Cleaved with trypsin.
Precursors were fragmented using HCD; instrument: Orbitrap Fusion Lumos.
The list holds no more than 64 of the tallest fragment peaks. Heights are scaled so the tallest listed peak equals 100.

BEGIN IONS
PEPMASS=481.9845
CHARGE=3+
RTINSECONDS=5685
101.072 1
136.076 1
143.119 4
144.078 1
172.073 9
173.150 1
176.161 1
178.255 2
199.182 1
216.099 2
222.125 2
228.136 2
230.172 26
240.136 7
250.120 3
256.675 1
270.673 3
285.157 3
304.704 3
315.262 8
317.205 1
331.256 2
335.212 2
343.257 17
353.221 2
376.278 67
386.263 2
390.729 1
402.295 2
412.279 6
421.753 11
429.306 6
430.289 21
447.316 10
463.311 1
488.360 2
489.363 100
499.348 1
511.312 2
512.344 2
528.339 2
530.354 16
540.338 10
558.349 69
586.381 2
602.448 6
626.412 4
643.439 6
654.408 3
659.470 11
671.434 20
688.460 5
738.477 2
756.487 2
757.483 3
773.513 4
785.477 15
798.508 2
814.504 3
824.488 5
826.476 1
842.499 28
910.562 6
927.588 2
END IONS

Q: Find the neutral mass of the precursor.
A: Neutral mass = 3 × (m/z − 1.00728) = 1442.932 Da.

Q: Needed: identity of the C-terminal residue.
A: K, that is, lysine.

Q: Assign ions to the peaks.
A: 376.278 -> y1, 489.363 -> y2, 602.448 -> y3, 659.470 -> y4, 773.513 -> y5, 343.257 -> b1, 430.289 -> b2, 558.349 -> b3, 671.434 -> b4, 785.477 -> b5, 842.499 -> b6, 756.487 -> y5-NH3, 412.279 -> b2-H2O, 540.338 -> b3-H2O, 654.408 -> b4-NH3, 824.488 -> b6-H2O, 315.262 -> a1, 402.295 -> a2, 530.354 -> a3, 643.439 -> a4, 757.483 -> a5, 814.504 -> a6, 144.078 -> internal-NG-CO, 172.073 -> internal-NG, 216.099 -> internal-SQ, 228.136 -> internal-LN, 285.157 -> internal-LNG, 101.072 -> Imm-Q, 230.172 -> cleaved tag

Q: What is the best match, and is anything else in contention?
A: (+229.16)-ISQLNGIIK(+229.16) (99%)

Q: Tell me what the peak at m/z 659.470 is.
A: Peak m/z 659.470 -> y4: the last 4 residues (GIIK), charge 1+.